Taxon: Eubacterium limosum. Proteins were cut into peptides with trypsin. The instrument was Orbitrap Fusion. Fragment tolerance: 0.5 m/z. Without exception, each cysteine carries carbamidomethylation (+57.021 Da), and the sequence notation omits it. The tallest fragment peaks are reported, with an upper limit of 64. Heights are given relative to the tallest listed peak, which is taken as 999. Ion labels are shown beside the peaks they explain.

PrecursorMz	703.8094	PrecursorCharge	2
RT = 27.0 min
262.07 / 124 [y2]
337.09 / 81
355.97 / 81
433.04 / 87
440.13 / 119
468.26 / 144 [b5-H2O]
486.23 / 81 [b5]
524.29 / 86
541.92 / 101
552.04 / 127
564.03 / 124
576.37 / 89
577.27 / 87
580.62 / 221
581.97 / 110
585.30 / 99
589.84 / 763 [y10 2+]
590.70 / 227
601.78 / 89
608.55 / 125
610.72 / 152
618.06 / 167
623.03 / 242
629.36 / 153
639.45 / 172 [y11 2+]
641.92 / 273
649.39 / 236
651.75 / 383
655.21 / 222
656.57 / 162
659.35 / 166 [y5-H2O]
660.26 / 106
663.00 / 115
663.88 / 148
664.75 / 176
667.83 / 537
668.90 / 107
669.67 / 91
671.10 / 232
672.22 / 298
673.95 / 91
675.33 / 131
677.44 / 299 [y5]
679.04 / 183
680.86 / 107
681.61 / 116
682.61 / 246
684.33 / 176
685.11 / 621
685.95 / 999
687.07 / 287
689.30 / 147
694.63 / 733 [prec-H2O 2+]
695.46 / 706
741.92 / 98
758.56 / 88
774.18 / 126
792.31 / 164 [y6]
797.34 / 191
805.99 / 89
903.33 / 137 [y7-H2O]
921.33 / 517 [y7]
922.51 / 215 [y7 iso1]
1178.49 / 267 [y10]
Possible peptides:
#1 EVSGLEDDNWDK	very high, 99%
Molecular formula: C59H87N15O25 | Theoretical neutral mass: 1405.5998 Da | From protein: DUF3887 domain-containing protein (B2M23_10145, A0AAC9W3G8) | Measured neutral mass: 1405.604 Da | Order taken from the database: S3-L5, D8-W10, D11-K12